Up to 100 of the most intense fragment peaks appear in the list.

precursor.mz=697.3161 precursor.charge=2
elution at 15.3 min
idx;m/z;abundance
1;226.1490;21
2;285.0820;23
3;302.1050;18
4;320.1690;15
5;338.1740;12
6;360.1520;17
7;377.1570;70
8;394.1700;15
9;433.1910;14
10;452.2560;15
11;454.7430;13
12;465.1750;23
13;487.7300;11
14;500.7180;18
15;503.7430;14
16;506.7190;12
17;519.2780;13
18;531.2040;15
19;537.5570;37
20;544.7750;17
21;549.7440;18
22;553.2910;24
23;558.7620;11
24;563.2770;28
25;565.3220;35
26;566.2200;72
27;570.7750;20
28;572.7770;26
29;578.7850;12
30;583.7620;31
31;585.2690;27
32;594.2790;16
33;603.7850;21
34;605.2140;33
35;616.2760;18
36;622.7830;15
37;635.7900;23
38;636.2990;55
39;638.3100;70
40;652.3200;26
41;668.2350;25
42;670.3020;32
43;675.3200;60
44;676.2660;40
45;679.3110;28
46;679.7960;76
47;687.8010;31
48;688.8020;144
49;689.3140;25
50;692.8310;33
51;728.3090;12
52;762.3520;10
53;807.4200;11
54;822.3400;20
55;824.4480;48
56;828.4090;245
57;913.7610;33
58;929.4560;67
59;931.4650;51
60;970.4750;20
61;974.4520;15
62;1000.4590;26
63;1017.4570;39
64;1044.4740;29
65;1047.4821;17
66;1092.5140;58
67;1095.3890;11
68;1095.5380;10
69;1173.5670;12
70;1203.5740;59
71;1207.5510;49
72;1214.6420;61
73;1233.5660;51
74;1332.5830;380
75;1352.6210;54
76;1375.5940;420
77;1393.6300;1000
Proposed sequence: WDYTPKPEPSSS [likely]
Interpreted peaks:
465.1750  b3
500.7180  b8-NH3 2+
566.2200  b4
635.7900  b11-H2O 2+
688.8020  parent-NH3 2+
828.4090  y8
929.4560  y9
1017.4570  b8
1092.5140  y10
1207.5510  y11
1393.6300  parent

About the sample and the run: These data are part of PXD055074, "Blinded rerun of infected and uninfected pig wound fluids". The origin of the sample is Sus scrofa domesticus. Recorded for this sample: material: wound fluid from dressing; time: 24 hours post infection (day 1); extract: endogenous peptides (30 kDa filtrate). The proteins had been digested by trypsin. Data acquired on timsTOF HT.